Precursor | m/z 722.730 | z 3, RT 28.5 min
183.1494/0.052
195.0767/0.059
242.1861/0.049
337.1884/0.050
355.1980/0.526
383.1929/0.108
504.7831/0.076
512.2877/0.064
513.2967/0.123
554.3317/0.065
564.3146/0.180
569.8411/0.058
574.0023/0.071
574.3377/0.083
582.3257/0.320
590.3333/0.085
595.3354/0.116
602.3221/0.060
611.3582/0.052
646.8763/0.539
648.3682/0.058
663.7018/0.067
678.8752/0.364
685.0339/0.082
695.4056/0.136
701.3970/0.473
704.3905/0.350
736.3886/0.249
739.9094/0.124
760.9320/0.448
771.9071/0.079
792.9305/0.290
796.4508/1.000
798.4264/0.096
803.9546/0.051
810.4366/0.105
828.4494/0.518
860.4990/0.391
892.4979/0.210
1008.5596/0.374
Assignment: (pyro)-QTGIKAIDAM(ox)IPIGRGQREL
Assignment confidence: 90%
Other possibilities: none close
Bond coverage: 8 of 19 | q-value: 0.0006 | Protein: ATP synthase subunit alpha (atpA, A0A0K2G725) | Protein's organism: Nitrospira moscoviensis | Neutral mass: 2165.168 Da
Marked peaks: 195.0767 b2-18, 242.1861 int(IK), 355.1980 a4, 383.1929 b4, 504.7831 y9-17^2, 513.2967 y9^2, 554.3317 a6, 564.3146 b6-18, 569.8411 y10^2, 582.3257 b6, 602.3221 y5, 646.8763 y12-64^2, 678.8752 y12^2, 695.4056 b7, 701.3970 p-64^3, 704.3905 y13-64^2, 736.3886 y13^2, 760.9320 y14-64^2, 792.9305 y14^2, 796.4508 y15-64^2, 798.4264 y7-17, 810.4366 b8, 828.4494 y15^2, 860.4990 y16-64^2, 892.4979 y16^2, 1008.5596 y9-17

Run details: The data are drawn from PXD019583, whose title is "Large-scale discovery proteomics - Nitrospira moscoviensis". The sample was taken from Nitrospira moscoviensis. Proteins were digested with chymotrypsin. Spectra from Q Exactive.